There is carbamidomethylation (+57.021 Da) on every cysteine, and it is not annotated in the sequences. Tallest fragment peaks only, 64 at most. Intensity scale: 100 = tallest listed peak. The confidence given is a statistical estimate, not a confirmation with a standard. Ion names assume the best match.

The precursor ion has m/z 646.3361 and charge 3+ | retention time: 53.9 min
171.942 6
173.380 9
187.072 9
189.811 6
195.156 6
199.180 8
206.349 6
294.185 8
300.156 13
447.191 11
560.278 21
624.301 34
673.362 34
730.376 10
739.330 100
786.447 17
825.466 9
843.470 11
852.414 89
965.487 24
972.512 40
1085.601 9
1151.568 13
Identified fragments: y(2) 294.185, y(6) 624.301, y(7) 739.330, y(8) 852.414, y(11) 1151.568, b(4) 447.191, b(5) 560.278, b(6) 673.362, b(7) 786.447, b(8) 843.470, b(9) 972.512, b(10) 1085.601, b(8)-H2O 825.466, internal GE 187.072, internal LGE 300.156
Candidate: AM[Oxidation]DLILLGELIDGSDAFK
Estimated probability: 0.99
Mods: oxidation on M2
Chemical formula: C86H141N19O29S
Monoisotopic mass: 1935.9863 Da
Error: +0.1 ppm
Bonds covered: 10 of 17
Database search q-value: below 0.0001
Taxon: Ferrimicrobium acidiphilum
Precursor neutral mass: 1935.986 Da
Order not fixed by the main ion series: A1-L4, G13-A16, F17-K18

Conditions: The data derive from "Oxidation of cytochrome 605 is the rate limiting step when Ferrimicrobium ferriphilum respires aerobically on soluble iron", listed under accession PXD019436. In terms of species, the sample is from Ferrimicrobium acidiphilum DSM 19497. Experimental condition: strain: DSM 19497; material: cells. Proteins were proteolysed with trypsin. Fragmentation was carried out by HCD, with Orbitrap Fusion as the instrument.